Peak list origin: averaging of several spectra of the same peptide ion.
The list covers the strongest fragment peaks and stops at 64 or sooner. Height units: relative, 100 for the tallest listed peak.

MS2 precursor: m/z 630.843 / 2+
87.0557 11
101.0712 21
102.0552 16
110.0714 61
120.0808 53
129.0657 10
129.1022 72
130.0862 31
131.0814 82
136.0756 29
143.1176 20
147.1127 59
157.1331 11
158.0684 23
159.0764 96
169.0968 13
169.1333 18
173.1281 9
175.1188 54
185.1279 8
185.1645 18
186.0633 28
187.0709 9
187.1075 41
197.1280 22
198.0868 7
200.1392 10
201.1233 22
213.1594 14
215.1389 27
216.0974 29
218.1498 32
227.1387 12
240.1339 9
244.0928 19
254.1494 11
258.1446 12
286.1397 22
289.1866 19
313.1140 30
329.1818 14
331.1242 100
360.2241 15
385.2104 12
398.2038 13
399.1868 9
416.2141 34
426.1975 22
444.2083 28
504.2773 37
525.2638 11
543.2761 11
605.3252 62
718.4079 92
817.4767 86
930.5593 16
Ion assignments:
| m/z | ion |
|---|---|
| 147.11 | y1+ |
| 218.15 | y2+ |
| 289.19 | y3+ |
| 360.22 | y4+ |
| 504.28 | y6+ |
| 605.33 | y7+ |
| 718.41 | y8+ |
| 817.48 | y9+ |
| 930.56 | y10+ |
| 331.12 | b4+ |
| 444.21 | b5+ |
| 543.28 | b6+ |
| 129.10 | y1-H2O+ |
| 130.09 | y1-NH3+ |
| 200.14 | y2-H2O+ |
| 201.12 | y2-NH3+ |
| 313.11 | b4-H2O+ |
| 426.20 | b5-H2O+ |
| 525.26 | b6-H2O+ |
| 416.21 | a5+ |
| 101.07 | internal AG-CO |
| 129.07 | internal AG |
| 131.08 | internal TG-CO |
| 159.08 | internal TG |
| 185.16 | internal IV-CO |
| 197.13 | internal LT-H2O |
| 198.09 | internal GSA-H2O |
| 213.16 | internal IV |
| 215.14 | internal LT |
| 216.10 | internal GSA |
Plausible peptides:
1. (+58.01)-SAGGIVLTGSAAAK: near certain
Theoretical neutral mass: 1259.6721 Da | Protein match: Co-chaperonin GroES (groES, P0A6F9) | Location: 21-34 | Species: Escherichia coli | Residues whose order the peaks leave open: S1-G4, G9-S10

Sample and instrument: Organism: Escherichia coli. Which fragmentation method? HCD.